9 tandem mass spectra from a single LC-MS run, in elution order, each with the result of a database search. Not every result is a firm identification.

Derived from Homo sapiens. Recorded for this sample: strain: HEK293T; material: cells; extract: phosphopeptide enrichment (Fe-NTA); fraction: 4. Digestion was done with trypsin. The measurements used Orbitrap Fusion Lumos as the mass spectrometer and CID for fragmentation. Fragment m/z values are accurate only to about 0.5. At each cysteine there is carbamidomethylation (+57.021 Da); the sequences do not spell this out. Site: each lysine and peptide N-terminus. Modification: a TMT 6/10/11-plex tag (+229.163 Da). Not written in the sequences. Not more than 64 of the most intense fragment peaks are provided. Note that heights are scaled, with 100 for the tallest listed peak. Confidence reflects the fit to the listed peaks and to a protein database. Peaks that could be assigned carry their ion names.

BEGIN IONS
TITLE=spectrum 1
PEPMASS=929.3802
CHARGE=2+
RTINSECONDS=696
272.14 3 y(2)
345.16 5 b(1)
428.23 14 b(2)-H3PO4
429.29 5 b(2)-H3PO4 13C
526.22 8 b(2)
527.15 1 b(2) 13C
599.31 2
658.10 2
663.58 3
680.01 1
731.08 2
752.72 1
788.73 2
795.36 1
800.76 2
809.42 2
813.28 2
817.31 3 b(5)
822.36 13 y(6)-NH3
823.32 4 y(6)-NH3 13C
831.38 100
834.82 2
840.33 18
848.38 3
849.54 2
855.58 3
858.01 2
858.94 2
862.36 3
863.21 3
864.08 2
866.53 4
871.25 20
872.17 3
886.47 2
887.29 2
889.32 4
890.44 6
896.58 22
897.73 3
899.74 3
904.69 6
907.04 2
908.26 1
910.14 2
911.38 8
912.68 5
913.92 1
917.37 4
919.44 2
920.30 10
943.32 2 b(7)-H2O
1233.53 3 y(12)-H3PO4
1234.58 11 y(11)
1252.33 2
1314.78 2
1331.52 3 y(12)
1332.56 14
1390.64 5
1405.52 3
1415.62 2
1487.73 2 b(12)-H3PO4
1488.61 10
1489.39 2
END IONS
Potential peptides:
- DT[+79.9663]PGHGSGWAET[+79.9663]PR as its M+1 isotope (probable, 90%)
- DT[+79.9663]PGHGS[+79.9663]GWAETPR as its M+1 isotope (unlikely, 5%)
Modifications: phosphorylation on T2 and phosphorylation on T12 | Species: Homo sapiens

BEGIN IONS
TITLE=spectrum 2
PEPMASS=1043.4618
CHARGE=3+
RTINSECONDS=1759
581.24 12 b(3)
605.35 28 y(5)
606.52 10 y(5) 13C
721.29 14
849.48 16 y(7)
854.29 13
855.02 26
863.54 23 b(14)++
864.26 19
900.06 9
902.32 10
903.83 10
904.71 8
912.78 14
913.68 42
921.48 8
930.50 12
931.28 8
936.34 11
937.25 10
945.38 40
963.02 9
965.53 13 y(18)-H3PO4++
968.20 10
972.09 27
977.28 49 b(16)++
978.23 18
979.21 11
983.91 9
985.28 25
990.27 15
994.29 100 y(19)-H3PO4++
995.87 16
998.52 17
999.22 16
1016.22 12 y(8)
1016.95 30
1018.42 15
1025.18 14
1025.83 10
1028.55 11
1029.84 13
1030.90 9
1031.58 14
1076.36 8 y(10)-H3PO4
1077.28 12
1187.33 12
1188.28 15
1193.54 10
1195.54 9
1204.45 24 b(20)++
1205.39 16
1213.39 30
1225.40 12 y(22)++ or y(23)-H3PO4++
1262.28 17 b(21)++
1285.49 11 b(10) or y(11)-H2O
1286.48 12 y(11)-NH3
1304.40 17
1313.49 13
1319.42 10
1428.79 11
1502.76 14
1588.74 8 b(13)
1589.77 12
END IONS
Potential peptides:
- YSTPTYTGGQSESHVQ[+0.9840]SAS[+79.9663]EDTVTER as its M+1 isotope (unlikely, 35%)
- YSTPTYTGGQSESHVQSAS[+79.9663]EDTVTER as its M+2 isotope (unlikely, 20%)
- YSTPTYTGGQSESHVQS[+79.9663]ASEDTVTER as its M+2 isotope (unlikely, 10%)
- YSTPTYTGGQSES[+79.9663]HVQSASEDTVTER as its M+2 isotope (unlikely, 5%)
- other (unlikely, 30%)

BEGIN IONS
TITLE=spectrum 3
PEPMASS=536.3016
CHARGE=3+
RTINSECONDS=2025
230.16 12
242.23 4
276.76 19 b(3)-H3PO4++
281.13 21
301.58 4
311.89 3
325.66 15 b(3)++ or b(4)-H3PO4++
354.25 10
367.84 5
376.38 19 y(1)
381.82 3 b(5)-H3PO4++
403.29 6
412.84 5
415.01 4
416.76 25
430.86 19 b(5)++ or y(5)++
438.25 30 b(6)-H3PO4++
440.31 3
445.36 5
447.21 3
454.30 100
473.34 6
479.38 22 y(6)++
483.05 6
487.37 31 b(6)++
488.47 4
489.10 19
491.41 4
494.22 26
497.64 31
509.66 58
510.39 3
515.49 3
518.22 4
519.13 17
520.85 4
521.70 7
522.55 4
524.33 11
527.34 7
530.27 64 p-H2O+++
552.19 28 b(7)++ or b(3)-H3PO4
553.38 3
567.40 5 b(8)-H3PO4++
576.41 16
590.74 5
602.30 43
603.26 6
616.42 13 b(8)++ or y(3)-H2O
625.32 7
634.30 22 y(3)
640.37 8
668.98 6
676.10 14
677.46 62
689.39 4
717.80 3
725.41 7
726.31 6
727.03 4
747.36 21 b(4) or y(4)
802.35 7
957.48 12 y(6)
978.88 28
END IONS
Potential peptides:
- PRS[+79.9663]PILEEK (confident, 99%)
Modifications: phosphorylation on S3 | Species: Homo sapiens

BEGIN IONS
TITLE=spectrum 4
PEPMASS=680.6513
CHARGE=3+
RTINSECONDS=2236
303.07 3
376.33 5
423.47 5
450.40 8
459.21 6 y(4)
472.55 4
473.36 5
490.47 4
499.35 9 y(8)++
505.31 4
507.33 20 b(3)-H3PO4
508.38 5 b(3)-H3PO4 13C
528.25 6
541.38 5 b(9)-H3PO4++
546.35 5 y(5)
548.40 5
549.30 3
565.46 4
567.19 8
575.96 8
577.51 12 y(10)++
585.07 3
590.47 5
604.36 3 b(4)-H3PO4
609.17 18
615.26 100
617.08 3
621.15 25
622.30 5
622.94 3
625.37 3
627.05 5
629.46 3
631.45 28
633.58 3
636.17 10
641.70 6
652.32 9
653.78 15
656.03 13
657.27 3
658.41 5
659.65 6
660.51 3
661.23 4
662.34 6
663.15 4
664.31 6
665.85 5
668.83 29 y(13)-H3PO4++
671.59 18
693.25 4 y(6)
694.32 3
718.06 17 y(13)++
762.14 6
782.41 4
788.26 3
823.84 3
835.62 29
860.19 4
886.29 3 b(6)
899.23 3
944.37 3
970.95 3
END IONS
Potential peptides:
- AHS[+79.9663]PALGVHS[+79.9663]FSGVQR as its M+1 isotope (likely, 75%)
- AHS[+79.9663]PALGVHSFS[+79.9663]GVQR as its M+1 isotope (unlikely, 15%)
Species: Homo sapiens

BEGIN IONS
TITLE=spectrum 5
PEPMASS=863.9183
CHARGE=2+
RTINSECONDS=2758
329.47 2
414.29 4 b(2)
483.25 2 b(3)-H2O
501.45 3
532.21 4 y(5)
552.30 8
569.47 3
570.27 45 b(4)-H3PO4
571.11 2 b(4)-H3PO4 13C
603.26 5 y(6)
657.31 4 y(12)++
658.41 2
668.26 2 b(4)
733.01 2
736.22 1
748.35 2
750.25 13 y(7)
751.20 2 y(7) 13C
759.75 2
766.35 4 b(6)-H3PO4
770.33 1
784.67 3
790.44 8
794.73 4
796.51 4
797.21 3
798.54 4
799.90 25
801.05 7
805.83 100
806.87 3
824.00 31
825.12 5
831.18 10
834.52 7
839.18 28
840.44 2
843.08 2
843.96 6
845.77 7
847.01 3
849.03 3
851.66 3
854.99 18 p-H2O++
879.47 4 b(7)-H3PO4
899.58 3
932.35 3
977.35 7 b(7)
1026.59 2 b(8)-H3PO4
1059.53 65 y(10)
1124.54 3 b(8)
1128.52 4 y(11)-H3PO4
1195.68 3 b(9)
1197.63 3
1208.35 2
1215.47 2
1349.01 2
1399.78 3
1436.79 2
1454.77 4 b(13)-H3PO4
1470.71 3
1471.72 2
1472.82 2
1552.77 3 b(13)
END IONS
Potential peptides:
- PSSS[+79.9663]PVIFAGGQDR (confident, 98%)
Modifications: phosphorylation on S4 | Species: Homo sapiens

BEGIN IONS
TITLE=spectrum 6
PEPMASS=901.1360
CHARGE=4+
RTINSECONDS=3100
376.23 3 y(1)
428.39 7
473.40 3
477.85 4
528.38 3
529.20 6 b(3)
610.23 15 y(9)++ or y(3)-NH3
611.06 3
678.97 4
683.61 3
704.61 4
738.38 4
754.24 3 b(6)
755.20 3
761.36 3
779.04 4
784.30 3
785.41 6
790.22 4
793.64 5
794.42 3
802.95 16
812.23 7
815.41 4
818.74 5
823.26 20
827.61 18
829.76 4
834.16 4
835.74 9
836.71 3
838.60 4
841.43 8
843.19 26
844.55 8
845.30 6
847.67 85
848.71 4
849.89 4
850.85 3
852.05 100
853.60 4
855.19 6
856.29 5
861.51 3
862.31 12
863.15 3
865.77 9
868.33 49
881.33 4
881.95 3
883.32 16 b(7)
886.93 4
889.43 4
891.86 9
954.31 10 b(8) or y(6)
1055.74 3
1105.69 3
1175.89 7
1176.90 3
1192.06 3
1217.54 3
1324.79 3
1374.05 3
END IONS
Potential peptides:
- VAEPGAEATS[+79.9663]S[+79.9663]TGEES[+79.9663]GSEHPPAVPMHNK (unlikely, 35%)
- VAEPGAEATS[+79.9663]ST[+79.9663]GEES[+79.9663]GSEHPPAVPMHNK (unlikely, 15%)
- VAEPGAEATSS[+79.9663]T[+79.9663]GEES[+79.9663]GSEHPPAVPMHNK (unlikely, 15%)
- VAEPGAEATS[+79.9663]S[+79.9663]TGEESGS[+79.9663]EHPPAVPMHNK (unlikely, 5%)
- other (unlikely, 30%)

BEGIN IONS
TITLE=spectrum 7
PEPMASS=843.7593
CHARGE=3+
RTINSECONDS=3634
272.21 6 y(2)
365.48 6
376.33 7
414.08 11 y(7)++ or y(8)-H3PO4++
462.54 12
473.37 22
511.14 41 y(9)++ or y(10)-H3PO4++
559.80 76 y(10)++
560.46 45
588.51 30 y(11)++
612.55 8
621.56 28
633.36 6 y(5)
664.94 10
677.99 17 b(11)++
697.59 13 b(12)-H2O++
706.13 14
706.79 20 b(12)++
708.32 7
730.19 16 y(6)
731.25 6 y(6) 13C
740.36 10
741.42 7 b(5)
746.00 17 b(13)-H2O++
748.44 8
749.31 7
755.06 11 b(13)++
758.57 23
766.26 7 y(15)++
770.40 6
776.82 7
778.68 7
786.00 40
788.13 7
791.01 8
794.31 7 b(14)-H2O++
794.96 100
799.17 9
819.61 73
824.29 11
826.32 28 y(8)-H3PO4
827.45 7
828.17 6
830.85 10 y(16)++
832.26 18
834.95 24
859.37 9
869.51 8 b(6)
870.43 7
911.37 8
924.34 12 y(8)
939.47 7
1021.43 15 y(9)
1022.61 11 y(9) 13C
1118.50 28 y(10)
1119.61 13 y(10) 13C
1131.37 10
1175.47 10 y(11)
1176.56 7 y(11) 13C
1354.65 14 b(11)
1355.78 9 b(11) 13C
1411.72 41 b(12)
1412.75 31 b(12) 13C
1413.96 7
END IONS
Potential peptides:
- AAQQLQQ[+0.9840]EGGLGPPPPPPPS[+79.9663]PR (possible, 55%)
- AAQQLQ[+0.9840]QEGGLGPPPPPPPS[+79.9663]PR (unlikely, 30%)
- other (unlikely, 15%)
Species: Homo sapiens

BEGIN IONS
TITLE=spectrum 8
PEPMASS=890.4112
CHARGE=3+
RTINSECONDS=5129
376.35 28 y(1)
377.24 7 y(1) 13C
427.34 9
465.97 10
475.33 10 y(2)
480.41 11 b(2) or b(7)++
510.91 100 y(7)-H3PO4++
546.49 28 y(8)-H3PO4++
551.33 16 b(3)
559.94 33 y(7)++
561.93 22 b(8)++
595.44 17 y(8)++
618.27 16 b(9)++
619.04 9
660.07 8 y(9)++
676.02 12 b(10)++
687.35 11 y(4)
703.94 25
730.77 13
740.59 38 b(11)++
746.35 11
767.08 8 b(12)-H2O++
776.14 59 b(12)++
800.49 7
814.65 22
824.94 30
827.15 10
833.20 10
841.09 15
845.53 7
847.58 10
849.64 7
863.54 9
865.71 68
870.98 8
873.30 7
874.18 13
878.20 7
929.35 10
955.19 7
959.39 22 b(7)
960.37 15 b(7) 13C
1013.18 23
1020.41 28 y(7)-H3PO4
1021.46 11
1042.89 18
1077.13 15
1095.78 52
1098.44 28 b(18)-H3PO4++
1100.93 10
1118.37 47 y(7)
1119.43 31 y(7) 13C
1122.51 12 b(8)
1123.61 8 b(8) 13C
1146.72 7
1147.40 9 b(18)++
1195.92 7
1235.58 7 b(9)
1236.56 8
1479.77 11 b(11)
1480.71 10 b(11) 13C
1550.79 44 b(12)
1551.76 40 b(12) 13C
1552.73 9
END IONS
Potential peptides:
- YSAPPDVYLDEAPS[+79.9663]S[+79.9663]PDVK as its M+1 isotope (confident, 99%)
Modifications: phosphorylation on S14 and phosphorylation on S15 | Species: Homo sapiens

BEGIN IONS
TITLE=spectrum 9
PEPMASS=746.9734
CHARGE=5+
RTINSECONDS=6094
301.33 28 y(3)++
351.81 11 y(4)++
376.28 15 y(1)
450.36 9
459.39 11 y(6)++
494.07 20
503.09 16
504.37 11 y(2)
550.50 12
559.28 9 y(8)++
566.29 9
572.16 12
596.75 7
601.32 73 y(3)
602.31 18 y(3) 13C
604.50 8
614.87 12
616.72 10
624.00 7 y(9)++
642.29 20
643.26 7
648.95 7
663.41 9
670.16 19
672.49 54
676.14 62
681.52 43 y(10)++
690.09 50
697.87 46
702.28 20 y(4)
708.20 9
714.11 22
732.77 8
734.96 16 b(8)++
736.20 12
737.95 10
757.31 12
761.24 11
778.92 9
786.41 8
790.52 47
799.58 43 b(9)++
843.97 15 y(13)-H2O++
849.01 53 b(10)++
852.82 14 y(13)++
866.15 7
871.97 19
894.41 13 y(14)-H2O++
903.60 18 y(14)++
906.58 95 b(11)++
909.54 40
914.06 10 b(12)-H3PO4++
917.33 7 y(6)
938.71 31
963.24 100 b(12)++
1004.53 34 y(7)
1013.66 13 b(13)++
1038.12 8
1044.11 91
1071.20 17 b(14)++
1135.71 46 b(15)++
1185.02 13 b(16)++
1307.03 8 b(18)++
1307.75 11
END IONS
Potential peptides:
- IEKLS[+79.9663]DDEEVDITDEVDELSSQTPQK as its M+1 isotope (confident, 99%)
Modifications: phosphorylation on S5 | Species: Homo sapiens